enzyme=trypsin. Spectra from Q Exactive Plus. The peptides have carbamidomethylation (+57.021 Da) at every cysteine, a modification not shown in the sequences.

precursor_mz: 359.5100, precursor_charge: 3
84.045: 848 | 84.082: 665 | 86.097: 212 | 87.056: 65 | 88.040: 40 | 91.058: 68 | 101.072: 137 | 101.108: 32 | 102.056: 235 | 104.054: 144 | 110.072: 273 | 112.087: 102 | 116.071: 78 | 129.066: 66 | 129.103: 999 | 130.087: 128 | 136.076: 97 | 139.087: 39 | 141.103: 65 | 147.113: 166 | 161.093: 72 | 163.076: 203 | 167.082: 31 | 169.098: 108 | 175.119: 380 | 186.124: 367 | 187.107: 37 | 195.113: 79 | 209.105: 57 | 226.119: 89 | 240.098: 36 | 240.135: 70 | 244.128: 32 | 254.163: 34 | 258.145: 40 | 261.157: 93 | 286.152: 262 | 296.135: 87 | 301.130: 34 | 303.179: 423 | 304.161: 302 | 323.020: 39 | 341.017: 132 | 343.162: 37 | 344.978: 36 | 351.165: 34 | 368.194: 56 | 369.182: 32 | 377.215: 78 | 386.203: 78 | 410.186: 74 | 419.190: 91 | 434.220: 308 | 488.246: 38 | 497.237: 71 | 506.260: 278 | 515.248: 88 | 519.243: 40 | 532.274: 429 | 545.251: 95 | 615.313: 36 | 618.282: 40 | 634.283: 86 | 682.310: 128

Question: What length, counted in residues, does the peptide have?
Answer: Number of residues: 8.

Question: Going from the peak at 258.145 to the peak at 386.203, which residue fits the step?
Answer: The step is 128.058; glutamine (Q) has residue mass 128.059 and matches it.

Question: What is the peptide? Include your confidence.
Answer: KEQEQMQR
Probability: 99%

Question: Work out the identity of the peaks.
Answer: Imm-E-H2O 84.045 | Imm-K-NH3 84.082 | y2+ 303.179 | y1+ 175.119 | y3+ 434.220 | y2-NH3+ 286.152 | Imm-E 102.056 | Imm-M 104.054 | Imm-Q 101.072 | Imm-R-NH3 112.087 | y4-NH3+ 545.251 | b4+ 515.248 | b3+ 386.203 | b4-H2O+ 497.237 | b2-H2O+ 240.135 | b3-H2O+ 368.194 | b2+ 258.145 | a1+ 101.108 | b3-NH3+ 369.182

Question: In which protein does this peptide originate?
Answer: Neurabin-1 (Ppp1r9a, H3BJD6), residues 1270 to 1277.

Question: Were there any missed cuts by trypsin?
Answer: 1 (after K1).

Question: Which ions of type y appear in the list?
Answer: y1, y2 and y3.

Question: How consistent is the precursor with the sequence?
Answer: Calculated m/z: 359.5100; error: +0.1 ppm.